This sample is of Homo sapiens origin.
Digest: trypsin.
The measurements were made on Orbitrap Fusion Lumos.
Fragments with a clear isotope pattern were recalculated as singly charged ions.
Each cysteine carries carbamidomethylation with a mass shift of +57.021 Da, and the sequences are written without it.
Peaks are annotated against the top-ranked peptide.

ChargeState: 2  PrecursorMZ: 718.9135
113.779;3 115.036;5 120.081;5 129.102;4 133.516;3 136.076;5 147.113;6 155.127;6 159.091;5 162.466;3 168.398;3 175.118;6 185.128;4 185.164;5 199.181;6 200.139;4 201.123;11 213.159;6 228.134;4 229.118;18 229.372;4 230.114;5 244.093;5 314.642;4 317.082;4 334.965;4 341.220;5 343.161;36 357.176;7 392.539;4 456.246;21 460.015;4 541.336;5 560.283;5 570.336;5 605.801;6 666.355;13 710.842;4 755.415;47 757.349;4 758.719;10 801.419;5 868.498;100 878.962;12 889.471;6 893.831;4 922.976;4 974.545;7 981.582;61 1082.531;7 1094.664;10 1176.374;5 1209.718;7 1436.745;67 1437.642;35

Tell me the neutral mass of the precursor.
Subtract 1.00728 from the m/z and multiply the result by 2: 1435.812 Da.

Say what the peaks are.
y1 +K[+8.0142]: 155.127
y7: 755.415
y8 +L: 868.498
y9 +L: 981.582
y10 +L: 1094.664
b2 +VE: 229.118
b3 +N: 343.161
b4 +L: 456.246
a2: 201.123
internal-NL-CO: 200.139
internal-NL: 228.134
internal-EN: 244.093
internal-NLL: 341.220
internal-ENL: 357.176

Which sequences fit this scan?
- VENLLLSNQGTIK[+8.0142] (confidence 0.99)

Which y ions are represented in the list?
y1, y7, y8, y9 and y10.